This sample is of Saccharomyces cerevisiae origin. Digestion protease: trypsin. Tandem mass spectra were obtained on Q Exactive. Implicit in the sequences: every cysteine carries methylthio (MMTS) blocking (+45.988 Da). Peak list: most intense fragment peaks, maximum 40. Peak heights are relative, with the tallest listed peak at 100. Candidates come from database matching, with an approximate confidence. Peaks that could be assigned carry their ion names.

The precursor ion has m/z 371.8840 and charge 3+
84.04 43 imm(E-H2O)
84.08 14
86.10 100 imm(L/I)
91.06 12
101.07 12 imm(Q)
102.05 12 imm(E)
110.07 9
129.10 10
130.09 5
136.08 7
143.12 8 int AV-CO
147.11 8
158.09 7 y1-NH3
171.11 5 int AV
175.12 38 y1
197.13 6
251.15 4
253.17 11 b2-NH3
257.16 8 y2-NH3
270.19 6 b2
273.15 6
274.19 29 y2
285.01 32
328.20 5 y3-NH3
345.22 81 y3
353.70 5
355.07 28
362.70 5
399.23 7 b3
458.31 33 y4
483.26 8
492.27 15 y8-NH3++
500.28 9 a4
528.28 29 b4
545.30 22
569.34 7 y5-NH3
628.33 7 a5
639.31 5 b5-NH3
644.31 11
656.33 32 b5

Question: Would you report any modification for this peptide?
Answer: No, none to report.

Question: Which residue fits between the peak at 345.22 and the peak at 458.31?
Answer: The two peaks differ by 113.09; this matches leucine or isoleucine (L/I), residue mass 113.08.

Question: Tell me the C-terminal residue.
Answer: R = arginine.

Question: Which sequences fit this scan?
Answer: IREEQLAVR (99%)